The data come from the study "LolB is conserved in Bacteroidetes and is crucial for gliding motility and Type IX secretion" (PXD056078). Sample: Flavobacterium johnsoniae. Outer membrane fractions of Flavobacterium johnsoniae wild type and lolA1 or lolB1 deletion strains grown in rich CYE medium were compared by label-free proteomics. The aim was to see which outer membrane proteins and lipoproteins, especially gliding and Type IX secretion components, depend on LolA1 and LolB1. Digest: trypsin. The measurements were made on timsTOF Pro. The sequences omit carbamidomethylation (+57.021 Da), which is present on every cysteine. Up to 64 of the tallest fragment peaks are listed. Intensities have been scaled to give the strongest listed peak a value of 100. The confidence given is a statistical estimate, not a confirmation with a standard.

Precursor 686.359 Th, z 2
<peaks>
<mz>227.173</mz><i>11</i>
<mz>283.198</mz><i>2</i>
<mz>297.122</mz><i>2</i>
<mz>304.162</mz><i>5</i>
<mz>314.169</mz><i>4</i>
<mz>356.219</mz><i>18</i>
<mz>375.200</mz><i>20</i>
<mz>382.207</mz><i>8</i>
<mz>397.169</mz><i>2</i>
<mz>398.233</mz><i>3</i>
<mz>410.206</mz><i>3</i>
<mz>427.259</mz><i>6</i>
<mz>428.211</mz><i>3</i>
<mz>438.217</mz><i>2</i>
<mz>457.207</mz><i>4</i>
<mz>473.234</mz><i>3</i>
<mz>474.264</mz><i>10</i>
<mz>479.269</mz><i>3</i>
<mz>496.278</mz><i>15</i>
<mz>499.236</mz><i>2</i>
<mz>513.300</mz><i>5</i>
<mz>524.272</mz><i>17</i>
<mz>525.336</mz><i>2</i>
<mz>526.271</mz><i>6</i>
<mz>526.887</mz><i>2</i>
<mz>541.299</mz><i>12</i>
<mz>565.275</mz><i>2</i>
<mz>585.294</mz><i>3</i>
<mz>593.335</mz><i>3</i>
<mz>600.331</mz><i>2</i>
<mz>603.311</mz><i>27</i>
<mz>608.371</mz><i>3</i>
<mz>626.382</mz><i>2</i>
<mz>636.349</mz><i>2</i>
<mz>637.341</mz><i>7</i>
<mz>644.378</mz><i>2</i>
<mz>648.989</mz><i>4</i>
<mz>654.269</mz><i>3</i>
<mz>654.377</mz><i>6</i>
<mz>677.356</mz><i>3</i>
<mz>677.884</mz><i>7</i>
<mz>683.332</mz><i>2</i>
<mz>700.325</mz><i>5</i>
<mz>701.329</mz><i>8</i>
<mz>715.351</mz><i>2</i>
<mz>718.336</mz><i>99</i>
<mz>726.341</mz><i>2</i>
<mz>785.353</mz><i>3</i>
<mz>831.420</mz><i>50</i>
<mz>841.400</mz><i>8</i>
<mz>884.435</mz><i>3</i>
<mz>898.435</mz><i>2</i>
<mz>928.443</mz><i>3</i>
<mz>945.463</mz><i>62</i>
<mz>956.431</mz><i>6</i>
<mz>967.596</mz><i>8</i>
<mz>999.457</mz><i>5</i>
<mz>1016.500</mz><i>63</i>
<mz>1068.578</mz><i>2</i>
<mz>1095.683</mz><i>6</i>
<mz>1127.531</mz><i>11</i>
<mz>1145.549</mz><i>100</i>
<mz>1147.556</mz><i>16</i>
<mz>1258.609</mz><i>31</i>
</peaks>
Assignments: 1145.549 y10 | 718.336 y6 | 1016.500 y9 | 945.463 y8 | 831.420 y7 | 1258.609 y11 | 603.311 y5 | 375.200 y3 | 356.219 b3 | 524.272 b5-NH3 | 541.299 b5 | 1127.531 y10-H2O | 227.173 b2 | 474.264 y4 | 654.377 b6 | 427.259 b4 | 304.162 y2 | 999.457 y9-NH3 | 513.300 a5 | 700.325 y6-H2O | 314.169 internal LEA | 585.294 y5-H2O | 928.443 y8-NH3 | 428.211 internal LEAN | 677.356 prec-H2O(2+) | 473.234 y8(2+) | 898.435 b8 | 626.382 a6 | 1068.578 b10
Proposed peptide: ILEANIDEVAER (prob. 99%)
Modified residues: none
Formula: C58H98N16O22
Monoisotopic mass: 1370.7042 Da
Matched intensity: 79%
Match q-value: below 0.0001
Species: Flavobacterium johnsoniae
Observed mass: 1370.703 Da
Order taken from the database: E11-R12